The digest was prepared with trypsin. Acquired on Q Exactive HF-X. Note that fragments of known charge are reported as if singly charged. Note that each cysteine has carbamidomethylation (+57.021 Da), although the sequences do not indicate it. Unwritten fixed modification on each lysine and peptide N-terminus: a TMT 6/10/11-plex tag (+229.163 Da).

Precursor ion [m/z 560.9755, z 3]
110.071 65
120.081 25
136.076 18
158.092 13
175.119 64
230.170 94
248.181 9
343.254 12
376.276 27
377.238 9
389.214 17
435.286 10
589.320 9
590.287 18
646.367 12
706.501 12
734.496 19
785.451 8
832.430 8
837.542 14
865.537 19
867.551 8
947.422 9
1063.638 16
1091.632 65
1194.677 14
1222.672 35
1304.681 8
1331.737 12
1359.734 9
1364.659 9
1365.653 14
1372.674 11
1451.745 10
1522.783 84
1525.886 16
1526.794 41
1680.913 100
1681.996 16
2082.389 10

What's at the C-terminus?
Arginine, written R.

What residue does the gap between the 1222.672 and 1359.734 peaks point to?
A difference of 137.062 is observed; it matches histidine (H), residue mass 137.059.

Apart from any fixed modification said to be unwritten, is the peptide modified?
No reportable modification.

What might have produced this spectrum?
FKMPEMHFR, very high, 99%

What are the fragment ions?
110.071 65 immonium H
120.081 25 immonium F
136.076 18 none
158.092 13 y1-NH3
175.119 64 y1
230.170 94 intact tag
248.181 9 none
343.254 12 none
376.276 27 none
377.238 9 b1
389.214 17 none
435.286 10 none
589.320 9 none
590.287 18 y4
646.367 12 none
706.501 12 a2
734.496 19 b2
785.451 8 none
832.430 8 none
837.542 14 a3
865.537 19 b3
867.551 8 none
947.422 9 y7
1063.638 16 a5
1091.632 65 b5
1194.677 14 a6
1222.672 35 b6
1304.681 8 y8
1331.737 12 a7
1359.734 9 b7
1364.659 9 none
1365.653 14 none
1372.674 11 none
1451.745 10 none
1522.783 84 none
1525.886 16 none
1526.794 41 none
1680.913 100 parent
1681.996 16 none
2082.389 10 none